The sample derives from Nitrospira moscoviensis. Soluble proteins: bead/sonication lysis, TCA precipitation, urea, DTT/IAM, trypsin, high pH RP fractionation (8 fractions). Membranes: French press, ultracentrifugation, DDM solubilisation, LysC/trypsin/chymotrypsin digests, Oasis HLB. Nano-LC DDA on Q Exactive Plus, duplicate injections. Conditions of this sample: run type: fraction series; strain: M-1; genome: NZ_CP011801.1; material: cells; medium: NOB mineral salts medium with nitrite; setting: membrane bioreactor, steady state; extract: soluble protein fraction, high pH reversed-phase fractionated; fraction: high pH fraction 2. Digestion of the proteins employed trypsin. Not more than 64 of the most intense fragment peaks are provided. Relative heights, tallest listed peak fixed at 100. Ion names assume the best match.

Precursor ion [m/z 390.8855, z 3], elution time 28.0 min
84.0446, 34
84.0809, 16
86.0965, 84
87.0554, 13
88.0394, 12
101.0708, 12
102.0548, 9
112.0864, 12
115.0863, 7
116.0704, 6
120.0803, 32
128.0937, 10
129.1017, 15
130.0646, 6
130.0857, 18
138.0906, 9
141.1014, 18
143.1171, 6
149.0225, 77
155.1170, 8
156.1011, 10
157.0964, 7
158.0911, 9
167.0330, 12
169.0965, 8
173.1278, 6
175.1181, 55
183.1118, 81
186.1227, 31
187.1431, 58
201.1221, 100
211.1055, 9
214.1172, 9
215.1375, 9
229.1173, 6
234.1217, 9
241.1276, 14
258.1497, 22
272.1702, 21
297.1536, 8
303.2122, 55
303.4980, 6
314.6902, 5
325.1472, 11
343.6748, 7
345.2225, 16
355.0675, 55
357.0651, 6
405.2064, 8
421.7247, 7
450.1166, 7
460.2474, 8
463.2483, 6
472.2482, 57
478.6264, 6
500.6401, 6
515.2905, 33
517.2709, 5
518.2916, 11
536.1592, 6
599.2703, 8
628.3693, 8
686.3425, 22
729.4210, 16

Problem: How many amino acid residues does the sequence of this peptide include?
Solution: Residues: 10.

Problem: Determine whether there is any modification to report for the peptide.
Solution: No, none to report.

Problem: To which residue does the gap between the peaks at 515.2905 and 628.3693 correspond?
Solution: A gap of 113.0788 fits leucine or isoleucine (L/I), residue mass 113.0841.

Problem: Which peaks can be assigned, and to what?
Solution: 175.1181 y1 +R | 303.2122 y2 +K | 515.2905 y4 +PD | 258.1497 y4(2+) | 628.3693 y5 +L | 314.6902 y5(2+) | 729.4210 y6 +T | 229.1173 b2 +EV | 158.0911 y1-NH3 | 211.1055 b2-H2O | 325.1472 b3-H2O | 102.0548 a1 | 201.1221 a2 | 84.0446 imm E-H2O | 84.0809 imm K-NH3 | 86.0965 imm L/I | 87.0554 imm N | 88.0394 imm D | 112.0864 imm R-NH3

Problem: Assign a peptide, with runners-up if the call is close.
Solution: EVNVTLPDKR
Confidence in the match: very strong, 99%

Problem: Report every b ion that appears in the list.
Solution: b2.

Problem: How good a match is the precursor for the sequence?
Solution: Error -4.9 ppm vs. calculated m/z 390.8874.

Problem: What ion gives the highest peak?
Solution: The peak at m/z 201.1221 is a2: the first 2 residues (EV), charge 1+, minus CO.

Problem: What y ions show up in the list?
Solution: y1, y2, y4, y5 and y6.